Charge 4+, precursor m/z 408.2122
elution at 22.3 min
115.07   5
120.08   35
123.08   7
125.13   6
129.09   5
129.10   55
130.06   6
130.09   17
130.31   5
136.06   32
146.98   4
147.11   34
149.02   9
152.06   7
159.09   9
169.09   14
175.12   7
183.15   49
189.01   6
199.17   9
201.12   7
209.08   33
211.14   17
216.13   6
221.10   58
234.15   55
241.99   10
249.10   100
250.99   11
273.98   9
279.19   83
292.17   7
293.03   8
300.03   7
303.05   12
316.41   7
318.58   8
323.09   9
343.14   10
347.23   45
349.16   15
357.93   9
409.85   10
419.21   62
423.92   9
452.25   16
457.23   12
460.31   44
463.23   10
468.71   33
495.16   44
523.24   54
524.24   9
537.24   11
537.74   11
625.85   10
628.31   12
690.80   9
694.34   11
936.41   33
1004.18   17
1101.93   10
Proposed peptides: {"[-17.0265]-QHMDVWRHPLLSK": "almost certain, 99%"}
Chemical formula: C74H112N22O18S
Theoretical neutral mass: 1628.8246 Da
Precursor mass error: -3.0 ppm
Explained intensity: 57%
Backbone bonds with an ion: 9 of 12
Protein match: TolB protein (CCNA_00115, A0A0H3C2S9)
Location: 929-941
Species: Caulobacter vibrioides
Measured neutral mass: 1628.820 Da
Ion assignments: 249.10 [b2], 279.19 [y5²⁺], 221.10 [a2], 129.10 [y1-H2O], 234.15 [y2], 183.15 [int(PL-CO)], 347.23 [y3], 460.31 [y4], 495.16 [b4], 147.11 [y1], 468.71 [b7²⁺], 936.41 [b7], 211.14 [int(PL)], 130.09 [y1-NH3], 537.74 [b8²⁺ isotope], 537.24 [b8²⁺], 625.85 [y10²⁺], 159.09 [imm W], 201.12 [int(LS)], 216.13 [y2-H2O]

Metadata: This sample is of Caulobacter vibrioides NA1000 origin. Sample details: strain: NA1000; material: cells; genotype: wild type; time: exponential phase; medium: PYE; extract: SCX fraction, IMAC phosphopeptide enrichment. The digestion used trypsin. Spectra from Q Exactive, fragmentation method HCD.